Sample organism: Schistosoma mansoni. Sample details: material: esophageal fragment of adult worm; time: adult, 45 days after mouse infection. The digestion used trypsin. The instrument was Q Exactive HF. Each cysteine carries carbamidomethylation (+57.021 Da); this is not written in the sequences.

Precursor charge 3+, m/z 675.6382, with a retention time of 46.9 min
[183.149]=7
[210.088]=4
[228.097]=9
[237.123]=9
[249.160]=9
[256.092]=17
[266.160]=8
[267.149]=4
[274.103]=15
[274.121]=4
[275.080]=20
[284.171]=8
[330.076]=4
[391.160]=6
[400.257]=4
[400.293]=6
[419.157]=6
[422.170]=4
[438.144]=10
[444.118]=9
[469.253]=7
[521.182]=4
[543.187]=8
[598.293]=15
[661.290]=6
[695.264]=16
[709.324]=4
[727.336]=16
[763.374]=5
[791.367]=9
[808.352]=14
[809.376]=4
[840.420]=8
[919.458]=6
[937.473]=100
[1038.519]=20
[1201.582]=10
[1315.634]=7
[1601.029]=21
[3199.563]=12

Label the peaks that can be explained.
284.171 = y2 +HK | 469.253 = y4 +GQ | 598.293 = y5 +E | 727.336 = y6 +E | 840.420 = y7 +L | 937.473 = y8 +P | 1038.519 = y9 +T | 1201.582 = y10 +Y | 1315.634 = y11 +N | 274.103 = b3 +DGT | 266.160 = y2-H2O | 709.324 = y6-H2O | 919.458 = y8-H2O | 256.092 = b3-H2O | 419.157 = b4-H2O | 274.121 = internal-IC | 275.080 = internal-CN | 438.144 = internal-CNY

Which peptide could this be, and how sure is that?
{"DGTYICNYTPLEEGQHK": "firm"}

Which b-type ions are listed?
b3.

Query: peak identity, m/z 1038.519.
Peak m/z 1038.519 -> y9: the last 9 residues (TPLEEGQHK), charge 1+.

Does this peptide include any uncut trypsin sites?
Missed sites: 0.